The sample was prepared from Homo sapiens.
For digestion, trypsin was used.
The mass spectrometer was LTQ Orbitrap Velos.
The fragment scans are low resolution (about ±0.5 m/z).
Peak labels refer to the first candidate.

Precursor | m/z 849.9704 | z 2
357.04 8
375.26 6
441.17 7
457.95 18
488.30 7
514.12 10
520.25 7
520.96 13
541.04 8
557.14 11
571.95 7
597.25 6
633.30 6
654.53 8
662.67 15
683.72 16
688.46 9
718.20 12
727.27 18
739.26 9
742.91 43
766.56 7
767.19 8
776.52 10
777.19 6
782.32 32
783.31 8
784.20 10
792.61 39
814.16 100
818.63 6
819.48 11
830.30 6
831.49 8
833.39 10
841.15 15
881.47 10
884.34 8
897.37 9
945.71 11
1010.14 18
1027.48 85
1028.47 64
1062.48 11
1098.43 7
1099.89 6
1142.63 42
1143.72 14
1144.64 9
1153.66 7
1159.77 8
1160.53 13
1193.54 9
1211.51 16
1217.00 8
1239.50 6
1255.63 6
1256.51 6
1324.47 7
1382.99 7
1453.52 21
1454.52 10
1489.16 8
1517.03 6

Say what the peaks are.
375.26 is y3 +EVK, 488.30 is y4 +L, 688.46 is y6 +SL, 1027.48 is y9 +PNK, 514.12 is y9++, 1142.63 is y10 +D, 571.95 is y10++, 1255.63 is y11 +L, 742.91 is y13++ +TQ, 792.61 is y14++ +V, 557.14 is b5, 1098.43 is b10, 1211.51 is b11 +L, 1324.47 is b12 +L, 1453.52 is b13 +E, 727.27 is b13++, 357.04 is y3-H2O, 1193.54 is b11-H2O, 841.15 is p-H2O++, 1028.47 is y9 13C, 1143.72 is y10 13C, 1454.52 is b13 13C

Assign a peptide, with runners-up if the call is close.
1. DVTQLDPNKSLLEVK (firm, 99%)

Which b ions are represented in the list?
b5, b10, b11, b12 and b13.

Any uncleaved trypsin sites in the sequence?
The missed-cleavage count is 1, with no cut after K9.

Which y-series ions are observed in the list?
y3, y4, y6, y9, y10, y11, y13 and y14.

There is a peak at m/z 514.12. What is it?
Ion: y9++. m/z: 514.12. Corresponds to the last 9 residues (PNKSLLEVK), charge 2+.